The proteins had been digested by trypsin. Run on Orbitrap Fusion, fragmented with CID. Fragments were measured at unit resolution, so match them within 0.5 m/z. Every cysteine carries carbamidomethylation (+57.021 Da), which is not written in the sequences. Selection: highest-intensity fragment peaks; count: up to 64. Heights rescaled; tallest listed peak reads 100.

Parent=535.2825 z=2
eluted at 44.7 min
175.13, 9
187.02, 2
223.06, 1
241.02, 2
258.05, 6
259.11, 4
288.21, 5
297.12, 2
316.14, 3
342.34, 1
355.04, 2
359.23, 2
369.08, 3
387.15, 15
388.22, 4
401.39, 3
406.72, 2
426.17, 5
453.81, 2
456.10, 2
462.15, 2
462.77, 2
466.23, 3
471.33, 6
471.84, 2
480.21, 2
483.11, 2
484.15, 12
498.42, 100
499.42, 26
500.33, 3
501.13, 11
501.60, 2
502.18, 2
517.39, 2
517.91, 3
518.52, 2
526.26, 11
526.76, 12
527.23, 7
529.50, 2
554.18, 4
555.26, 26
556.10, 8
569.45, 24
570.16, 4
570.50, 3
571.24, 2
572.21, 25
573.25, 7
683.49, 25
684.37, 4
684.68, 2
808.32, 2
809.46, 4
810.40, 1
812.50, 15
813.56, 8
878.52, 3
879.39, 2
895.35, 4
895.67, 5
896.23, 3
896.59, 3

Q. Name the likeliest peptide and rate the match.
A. AGEENAPLLR (high, 99%)

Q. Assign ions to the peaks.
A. 498.42 [y4], 555.26 [b6-NH3], 499.42 [y4 iso1], 683.49 [y6], 572.21 [b6], 569.45 [y5], 812.50 [y7], 387.15 [b4], 484.15 [b5-NH3], 501.13 [b5], 526.26 [p-H2O++], 175.13 [y1], 556.10 [b6-NH3 iso1], 813.56 [y7 iso1], 573.25 [b6 iso1], 471.33 [y8++], 258.05 [b3], 288.21 [y2], 684.37 [y6 iso1], 554.18 [b6-H2O], 388.22 [b4 iso1], 895.35 [b9], 369.08 [b4-H2O], 878.52 [b9-NH3], 401.39 [y3], 879.39 [b9-NH3 iso1]